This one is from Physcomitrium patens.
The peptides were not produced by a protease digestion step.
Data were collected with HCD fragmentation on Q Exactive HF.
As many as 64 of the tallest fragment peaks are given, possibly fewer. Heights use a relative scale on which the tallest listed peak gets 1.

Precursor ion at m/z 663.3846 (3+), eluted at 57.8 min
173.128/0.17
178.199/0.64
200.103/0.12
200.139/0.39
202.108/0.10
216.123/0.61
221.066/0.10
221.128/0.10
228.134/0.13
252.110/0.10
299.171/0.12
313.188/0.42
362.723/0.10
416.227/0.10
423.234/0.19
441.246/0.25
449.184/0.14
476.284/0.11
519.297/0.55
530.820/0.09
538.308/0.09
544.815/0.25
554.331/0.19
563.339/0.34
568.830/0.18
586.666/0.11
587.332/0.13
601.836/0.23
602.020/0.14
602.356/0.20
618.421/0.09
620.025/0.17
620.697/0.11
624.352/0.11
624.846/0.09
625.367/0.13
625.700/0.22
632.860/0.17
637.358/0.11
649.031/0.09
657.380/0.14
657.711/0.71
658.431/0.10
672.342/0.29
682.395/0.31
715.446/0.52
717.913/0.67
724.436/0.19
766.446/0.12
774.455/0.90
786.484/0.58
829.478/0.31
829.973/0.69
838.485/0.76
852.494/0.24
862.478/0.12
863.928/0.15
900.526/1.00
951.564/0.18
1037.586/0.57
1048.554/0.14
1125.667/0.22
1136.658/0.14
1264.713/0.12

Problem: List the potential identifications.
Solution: (+42.01)-AAKQLAVQVHNAGGTLRVL
Estimated confidence: 0.99

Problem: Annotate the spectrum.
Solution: y6 at 658.43, y7 at 715.45, y8 at 786.48, y9 at 900.53, y10 at 1037.59, y10^2+ at 519.30, y11 at 1136.66, y11^2+ at 568.83, y12 at 1264.71, y12^2+ at 632.86, y13^2+ at 682.40, y14^2+ at 717.91, y15^2+ at 774.46, y16^2+ at 838.49, y17^3+ at 602.02, y18^3+ at 625.70, b3 at 313.19, b4 at 441.25, b4^2+ at 221.13, b5 at 554.33, b6 at 625.37, b7 at 724.44, b7^2+ at 362.72, b8 at 852.49, b9 at 951.56, b9^2+ at 476.28, b10^2+ at 544.82, b11^2+ at 601.84, b12^2+ at 637.36, y12-17^2+ at 624.35, y16-18^2+ at 829.48, y16-17^2+ at 829.97, b4-18 at 423.23, precursor-18^3+ at 657.38, precursor-17^3+ at 657.71, internal-AK at 200.14, internal-VQ at 228.13, internal-HN at 252.11, internal-AVQ at 299.17, y17^3+ isotope at 602.36